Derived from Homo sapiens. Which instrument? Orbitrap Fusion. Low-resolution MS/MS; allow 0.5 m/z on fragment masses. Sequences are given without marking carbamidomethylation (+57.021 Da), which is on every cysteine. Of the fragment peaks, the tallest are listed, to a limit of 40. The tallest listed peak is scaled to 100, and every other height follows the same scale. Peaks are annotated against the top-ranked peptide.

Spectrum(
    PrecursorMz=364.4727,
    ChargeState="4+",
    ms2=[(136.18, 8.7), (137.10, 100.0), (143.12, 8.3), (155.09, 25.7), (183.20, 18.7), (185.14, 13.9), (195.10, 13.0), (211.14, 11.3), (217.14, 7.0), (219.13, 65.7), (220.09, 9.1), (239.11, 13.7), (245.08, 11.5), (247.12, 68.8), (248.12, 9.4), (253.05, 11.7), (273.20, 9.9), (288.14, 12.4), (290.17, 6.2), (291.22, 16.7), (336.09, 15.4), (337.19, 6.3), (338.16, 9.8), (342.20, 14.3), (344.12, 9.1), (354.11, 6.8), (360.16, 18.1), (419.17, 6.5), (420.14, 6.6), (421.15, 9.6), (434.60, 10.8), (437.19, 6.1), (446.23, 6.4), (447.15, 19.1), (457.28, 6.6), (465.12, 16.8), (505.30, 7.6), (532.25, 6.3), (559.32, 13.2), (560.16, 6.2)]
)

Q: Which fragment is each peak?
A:
- 155.09: y1
- 291.22: y2
- 505.30: y4
- 247.12: b2
- 457.28: b4
- 137.10: y1-H2O
- 273.20: y2-H2O
- 342.20: b3-H2O
- 219.13: a2

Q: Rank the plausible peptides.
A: FVLPLQDHTIK(+8.01)K(+8.01) [very high, 99%]